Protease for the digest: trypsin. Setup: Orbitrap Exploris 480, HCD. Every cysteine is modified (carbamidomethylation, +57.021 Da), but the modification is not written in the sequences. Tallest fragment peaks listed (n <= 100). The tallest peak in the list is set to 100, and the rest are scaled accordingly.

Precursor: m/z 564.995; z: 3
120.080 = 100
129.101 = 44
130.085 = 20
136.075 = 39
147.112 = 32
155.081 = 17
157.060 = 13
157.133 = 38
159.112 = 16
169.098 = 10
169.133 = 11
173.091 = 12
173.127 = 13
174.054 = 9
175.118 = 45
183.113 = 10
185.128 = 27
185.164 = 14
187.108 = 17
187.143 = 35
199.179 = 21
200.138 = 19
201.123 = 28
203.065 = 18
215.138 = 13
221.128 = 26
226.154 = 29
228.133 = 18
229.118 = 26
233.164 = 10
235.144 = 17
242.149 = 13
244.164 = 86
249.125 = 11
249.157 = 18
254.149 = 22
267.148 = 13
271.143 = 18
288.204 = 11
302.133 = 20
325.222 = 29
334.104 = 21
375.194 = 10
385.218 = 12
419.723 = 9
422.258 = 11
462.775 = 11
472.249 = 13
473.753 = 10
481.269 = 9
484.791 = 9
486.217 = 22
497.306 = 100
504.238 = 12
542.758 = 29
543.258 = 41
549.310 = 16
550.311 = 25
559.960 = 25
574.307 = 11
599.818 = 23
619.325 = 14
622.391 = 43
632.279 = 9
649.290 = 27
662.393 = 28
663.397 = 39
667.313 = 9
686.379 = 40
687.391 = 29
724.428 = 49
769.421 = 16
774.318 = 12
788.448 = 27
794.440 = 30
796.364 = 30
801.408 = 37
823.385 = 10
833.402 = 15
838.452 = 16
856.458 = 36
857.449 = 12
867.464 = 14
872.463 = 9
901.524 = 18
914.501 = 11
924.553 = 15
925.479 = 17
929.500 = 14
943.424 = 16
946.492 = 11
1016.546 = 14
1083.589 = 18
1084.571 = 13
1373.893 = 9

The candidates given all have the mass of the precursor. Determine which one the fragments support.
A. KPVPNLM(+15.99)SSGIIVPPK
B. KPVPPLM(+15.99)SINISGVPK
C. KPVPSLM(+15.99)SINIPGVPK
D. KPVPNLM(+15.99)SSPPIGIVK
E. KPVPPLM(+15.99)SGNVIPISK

Candidate C, KPVPSLM(+15.99)SINIPGVPK. In terms of matched b and y ions, the counts are 4 for A, 4 for B, 14 for C, 3 for D and 3 for E.

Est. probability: 99%
Matched peaks: y1-H2O = 129.101, y1-NH3 = 130.085, y1 = 147.112, b2 = 226.154, y2 = 244.164, y5 2+ = 249.157, internal PGV = 254.149, b3 = 325.222, b7 2+ = 385.218, b8-H2O 2+ = 419.723, y9 2+ = 462.775, y5 = 497.306, b6 = 622.391, y7 = 724.428, b7 = 769.421, b8-H2O = 838.452, b8 = 856.458, y9 = 924.553, b10 = 1083.589